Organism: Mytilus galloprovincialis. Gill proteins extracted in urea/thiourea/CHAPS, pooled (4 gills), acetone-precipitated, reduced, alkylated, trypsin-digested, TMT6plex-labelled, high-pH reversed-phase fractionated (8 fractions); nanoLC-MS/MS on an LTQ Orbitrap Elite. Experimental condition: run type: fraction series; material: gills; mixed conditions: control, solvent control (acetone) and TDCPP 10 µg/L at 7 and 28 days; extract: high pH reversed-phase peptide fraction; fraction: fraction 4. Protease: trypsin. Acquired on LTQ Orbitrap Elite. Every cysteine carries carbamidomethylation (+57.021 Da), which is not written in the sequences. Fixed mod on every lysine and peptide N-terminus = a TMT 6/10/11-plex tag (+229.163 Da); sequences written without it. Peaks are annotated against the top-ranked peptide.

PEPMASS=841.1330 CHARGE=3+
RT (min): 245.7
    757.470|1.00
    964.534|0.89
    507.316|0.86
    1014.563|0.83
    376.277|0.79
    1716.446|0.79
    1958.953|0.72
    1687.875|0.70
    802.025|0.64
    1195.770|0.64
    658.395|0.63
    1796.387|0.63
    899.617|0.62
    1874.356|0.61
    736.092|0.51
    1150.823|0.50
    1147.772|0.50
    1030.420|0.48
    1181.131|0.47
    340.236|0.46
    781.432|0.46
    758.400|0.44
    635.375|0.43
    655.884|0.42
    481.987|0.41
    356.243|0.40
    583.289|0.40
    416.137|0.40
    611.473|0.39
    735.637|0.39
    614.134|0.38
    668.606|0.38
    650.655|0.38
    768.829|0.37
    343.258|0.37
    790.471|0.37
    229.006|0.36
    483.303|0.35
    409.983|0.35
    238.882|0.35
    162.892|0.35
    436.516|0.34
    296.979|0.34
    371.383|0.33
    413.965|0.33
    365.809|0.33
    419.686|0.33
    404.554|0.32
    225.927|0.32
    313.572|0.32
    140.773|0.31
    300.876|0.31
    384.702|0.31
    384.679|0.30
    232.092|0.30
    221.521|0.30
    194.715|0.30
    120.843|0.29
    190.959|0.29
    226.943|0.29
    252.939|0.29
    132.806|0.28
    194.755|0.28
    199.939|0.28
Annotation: [(376.277, "y1+"), (507.316, "y2+"), (635.375, "y3+"), (964.534, "y6+"), (343.258, "b1+"), (658.395, "b4+"), (757.470, "b5+"), (1014.563, "b7+")]
Best candidate: LVSEVQEITETVESLQMK
Confidence: 0.90
Could also be: nothing close
Calculated monoisotopic mass: 2520.3763 Da
Mass error: +0.4 ppm
Intensity explained: 20%
Bonds covered: 8 of 17
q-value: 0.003
Protein: Tektin (MGAL_10B026084, A0A8B6GHQ1)
Location: 472-489